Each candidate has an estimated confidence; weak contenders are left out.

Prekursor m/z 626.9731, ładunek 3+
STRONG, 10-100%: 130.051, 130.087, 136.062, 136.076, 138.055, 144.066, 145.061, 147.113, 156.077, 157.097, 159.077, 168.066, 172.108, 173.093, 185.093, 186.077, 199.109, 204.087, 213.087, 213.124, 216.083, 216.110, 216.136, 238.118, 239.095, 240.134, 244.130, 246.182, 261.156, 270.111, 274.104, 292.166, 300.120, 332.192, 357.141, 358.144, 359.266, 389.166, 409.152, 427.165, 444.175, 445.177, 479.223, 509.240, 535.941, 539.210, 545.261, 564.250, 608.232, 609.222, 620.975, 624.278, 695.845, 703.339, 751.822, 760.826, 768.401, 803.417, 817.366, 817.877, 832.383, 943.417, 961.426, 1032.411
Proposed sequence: TGDSKTQEETRDGDIVK (probable)
Mods: none
Molecular formula: C75H127N23O33
Calculated monoisotopic mass: 1877.8967 Da
Precursor error: +0.4 ppm
Matched intensity: 28%
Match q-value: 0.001
Protein match: Larval cuticle protein A2B (HERILL_LOCUS6310, A0A7R8YT67)
Location: 149-165
Precursor neutral mass: 1877.897 Da
Stretches of unproven order: T1-G2, S4-K5, T6-D14
Fragment annotation:
147.113	y1+
246.182	y2+
359.266	y3+
695.845	y12++
803.417	y14++
535.941	y14+++
159.077	b2+
274.104	b3+
760.826	b14++
817.366	b15++
130.087	y1-NH3+
751.822	b14-H2O++
620.975	precursor-H2O+++

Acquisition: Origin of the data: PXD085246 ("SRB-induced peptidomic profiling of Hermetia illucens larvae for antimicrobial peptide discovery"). Origin (species): Hermetia illucens. Sample details: material: whole larvae; time: fifth-instar larvae, 24 h after challenge; treatment: untreated control; extract: 8 M urea lysate, ultrafiltration filtrate (peptides). Protease: none. Recorded with HCD fragmentation (instrument: Q Exactive HF-X).